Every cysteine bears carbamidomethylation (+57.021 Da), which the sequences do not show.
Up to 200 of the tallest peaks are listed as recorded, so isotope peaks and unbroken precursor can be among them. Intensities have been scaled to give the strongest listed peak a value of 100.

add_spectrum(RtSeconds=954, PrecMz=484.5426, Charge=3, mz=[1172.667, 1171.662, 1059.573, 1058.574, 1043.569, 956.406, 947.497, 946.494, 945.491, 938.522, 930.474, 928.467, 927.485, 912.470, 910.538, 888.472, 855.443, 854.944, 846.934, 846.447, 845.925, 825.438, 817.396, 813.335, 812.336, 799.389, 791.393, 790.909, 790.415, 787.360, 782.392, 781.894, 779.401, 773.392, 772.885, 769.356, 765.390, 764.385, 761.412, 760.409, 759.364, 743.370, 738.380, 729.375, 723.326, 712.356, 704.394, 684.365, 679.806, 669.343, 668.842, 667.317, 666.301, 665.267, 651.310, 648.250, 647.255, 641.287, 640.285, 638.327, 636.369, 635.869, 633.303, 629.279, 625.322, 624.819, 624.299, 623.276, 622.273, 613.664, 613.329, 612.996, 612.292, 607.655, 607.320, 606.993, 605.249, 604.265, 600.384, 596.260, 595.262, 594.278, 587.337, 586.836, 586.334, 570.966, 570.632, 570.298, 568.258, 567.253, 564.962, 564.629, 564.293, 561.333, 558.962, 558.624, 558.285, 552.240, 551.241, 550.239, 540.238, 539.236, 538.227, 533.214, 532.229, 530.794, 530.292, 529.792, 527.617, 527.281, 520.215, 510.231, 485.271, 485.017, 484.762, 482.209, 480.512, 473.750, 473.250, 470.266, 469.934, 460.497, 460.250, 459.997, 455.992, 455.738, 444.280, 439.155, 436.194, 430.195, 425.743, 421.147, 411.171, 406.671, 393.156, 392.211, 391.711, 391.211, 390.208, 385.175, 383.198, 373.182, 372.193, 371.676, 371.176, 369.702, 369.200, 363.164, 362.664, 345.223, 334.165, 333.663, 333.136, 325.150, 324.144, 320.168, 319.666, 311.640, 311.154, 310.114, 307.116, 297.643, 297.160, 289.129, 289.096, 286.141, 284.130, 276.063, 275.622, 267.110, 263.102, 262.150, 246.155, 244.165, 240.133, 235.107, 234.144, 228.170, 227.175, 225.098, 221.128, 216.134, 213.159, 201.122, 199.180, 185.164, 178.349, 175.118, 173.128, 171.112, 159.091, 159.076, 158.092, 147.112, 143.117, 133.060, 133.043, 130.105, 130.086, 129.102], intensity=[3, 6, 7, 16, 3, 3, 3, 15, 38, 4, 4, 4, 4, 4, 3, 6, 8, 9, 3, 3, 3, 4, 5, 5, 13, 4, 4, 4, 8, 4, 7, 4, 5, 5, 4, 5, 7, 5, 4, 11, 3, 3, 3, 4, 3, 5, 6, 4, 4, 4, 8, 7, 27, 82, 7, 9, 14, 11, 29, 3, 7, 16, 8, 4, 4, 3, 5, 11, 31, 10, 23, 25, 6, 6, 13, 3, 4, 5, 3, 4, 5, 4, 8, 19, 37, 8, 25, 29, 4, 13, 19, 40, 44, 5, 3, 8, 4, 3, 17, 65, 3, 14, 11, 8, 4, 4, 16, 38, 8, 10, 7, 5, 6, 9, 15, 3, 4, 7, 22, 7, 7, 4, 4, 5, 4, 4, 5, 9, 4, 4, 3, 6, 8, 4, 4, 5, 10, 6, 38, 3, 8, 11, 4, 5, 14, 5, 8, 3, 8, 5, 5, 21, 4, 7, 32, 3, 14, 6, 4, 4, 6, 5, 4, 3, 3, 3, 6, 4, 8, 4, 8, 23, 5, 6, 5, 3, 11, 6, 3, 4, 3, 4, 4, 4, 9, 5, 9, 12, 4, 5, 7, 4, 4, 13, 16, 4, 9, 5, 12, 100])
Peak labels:
175.12  y1 +R
262.15  y2 +S
390.21  y3 +Q
550.24  y4 +C
275.62  y4 2+
665.27  y5 +D
333.14  y5 2+
812.34  y6 +F
406.67  y6 2+
324.14  b2 +WH
411.17  b3 +S
482.21  b4 +A
539.24  b5 +G
640.29  b6 +T
787.36  b7 +F
158.09  y1-NH3
372.19  y3-H2O
373.18  y3-NH3
532.23  y4-H2O
533.21  y4-NH3
267.11  y4-NH3 2+
647.26  y5-H2O
622.27  b6-H2O
311.64  b6-H2O 2+
385.18  b7-H2O 2+
612.29  a6
133.04  imm(C(cam))
159.09  imm(W)
325.15  b2 M+1
391.21  y3 M+1
540.24  b5 M+1
551.24  y4 M+1
552.24  y4 M+2
623.28  b6-H2O M+1
641.29  b6 M+1
813.34  y6 M+1
Possible peptides:
1. WHSAGTFDCQSR [99%]
Modified residues: only the fixed ones
Cleavages seen: 10 of 11
Source protein: L-ascorbate peroxidase 1, cytosolic (APX1, Q05431)
Organism: Arabidopsis thaliana
Neutral mass: 1450.606 Da
Specificity: one end was not made by the enzyme
Residues whose order the peaks leave open: W1-H2

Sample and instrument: Source organism: Arabidopsis thaliana. Experimental condition: material: whole seedlings; time: 11 days old. The protein sample was treated with trypsin for digestion. Fragmentation was carried out by HCD, with Orbitrap Fusion Lumos as the instrument.